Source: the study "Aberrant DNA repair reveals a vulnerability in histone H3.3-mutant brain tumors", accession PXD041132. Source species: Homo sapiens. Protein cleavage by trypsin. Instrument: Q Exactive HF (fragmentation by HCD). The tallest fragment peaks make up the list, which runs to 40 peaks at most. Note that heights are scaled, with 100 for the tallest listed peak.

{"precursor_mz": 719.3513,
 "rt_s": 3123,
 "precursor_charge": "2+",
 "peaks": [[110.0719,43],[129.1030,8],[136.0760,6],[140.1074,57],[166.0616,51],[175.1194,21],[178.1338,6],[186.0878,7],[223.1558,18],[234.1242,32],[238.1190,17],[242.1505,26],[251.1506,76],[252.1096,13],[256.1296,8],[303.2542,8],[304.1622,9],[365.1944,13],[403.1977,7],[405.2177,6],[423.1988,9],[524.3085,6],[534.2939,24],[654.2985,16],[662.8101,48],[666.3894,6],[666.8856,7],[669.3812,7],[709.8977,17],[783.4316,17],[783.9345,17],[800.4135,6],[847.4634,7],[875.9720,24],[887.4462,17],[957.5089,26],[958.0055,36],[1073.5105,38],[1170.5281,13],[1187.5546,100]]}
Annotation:
  175.1194 y(1) +R
  800.4135 y(6)
  887.4462 y(7) +S
  1073.5105 y(9) +GE
  1187.5546 y(10) +N
  662.8101 y(11)^2+ +H
  251.1506 b(2) +IH
  365.1944 b(3) +N
  1170.5281 y(10)-NH3
  654.2985 y(11)-NH3^2+
  223.1558 a(2)
  252.1096 internal HN
  110.0719 imm H
  136.0760 imm Y
Rank 1: IHNGESMAYLFR
Estimated confidence: firm, 99%
PTMs: none
Elemental formula: C64H96N18O18S
Error: +0.7 ppm
Cleavages seen: 6 of 11
Source protein: Phosphoribosyl pyrophosphate synthase-associated protein 1 (PRPSAP1, Q14558)
Protein positions: 339-350
Order not shown by the fragments: G4-E5, M7-F11